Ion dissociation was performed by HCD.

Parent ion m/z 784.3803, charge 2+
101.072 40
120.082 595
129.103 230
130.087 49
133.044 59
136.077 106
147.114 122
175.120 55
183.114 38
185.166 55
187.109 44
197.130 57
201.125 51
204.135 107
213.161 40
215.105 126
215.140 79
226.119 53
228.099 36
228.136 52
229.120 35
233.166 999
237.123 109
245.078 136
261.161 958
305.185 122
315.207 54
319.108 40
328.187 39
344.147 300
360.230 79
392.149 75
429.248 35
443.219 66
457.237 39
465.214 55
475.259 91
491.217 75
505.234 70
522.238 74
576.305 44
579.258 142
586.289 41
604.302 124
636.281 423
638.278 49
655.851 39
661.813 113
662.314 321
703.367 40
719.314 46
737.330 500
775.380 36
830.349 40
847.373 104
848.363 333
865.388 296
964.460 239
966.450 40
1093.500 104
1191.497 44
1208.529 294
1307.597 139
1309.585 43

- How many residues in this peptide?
  Its length is 15 residues.

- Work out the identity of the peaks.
  101.072 (immonium Q), 120.082 (immonium F), 129.103 (y1-H2O), 130.087 (y1-NH3), 133.044 (immonium C(cam)), 147.114 (y1), 185.166 (internal LV-CO), 187.109 (y2-NH3), 201.125 (internal EV-CO), 204.135 (y2), 213.161 (internal LV), 215.105 (internal VD), 228.136 (internal VQ), 229.120 (internal EV), 233.166 (a2), 245.078 (internal DE), 261.161 (b2), 305.185 (y3), 319.108 (internal GC[Carbamidomethyl]T), 328.187 (internal LVD), 344.147 (internal VDE), 360.230 (b3), 443.219 (internal VDEV), 465.214 (y4), 475.259 (b4), 522.238 (y5), 576.305 (a5), 579.258 (y6), 586.289 (b5-H2O), 604.302 (b5), 636.281 (y7), 703.367 (b6), 719.314 (y8-H2O), 737.330 (y8), 775.380 (prec-H2O(2+)), 847.373 (y9-H2O), 848.363 (y9-NH3), 865.388 (y9), 964.460 (y10), 1093.500 (y11), 1191.497 (y12-NH3), 1208.529 (y12), 1307.597 (y13)

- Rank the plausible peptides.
  FLVDEVQTGGGC[Carbamidomethyl]TGK - 99%

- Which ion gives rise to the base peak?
  The ion observed at m/z 233.166 is a2. It represents the first 2 residues (FL), charge 1+, minus CO.

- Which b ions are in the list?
  b2, b3, b4, b5 and b6.

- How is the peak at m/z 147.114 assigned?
  The ion at m/z 147.114 is y1, corresponding to the last residue (K), charge 1+.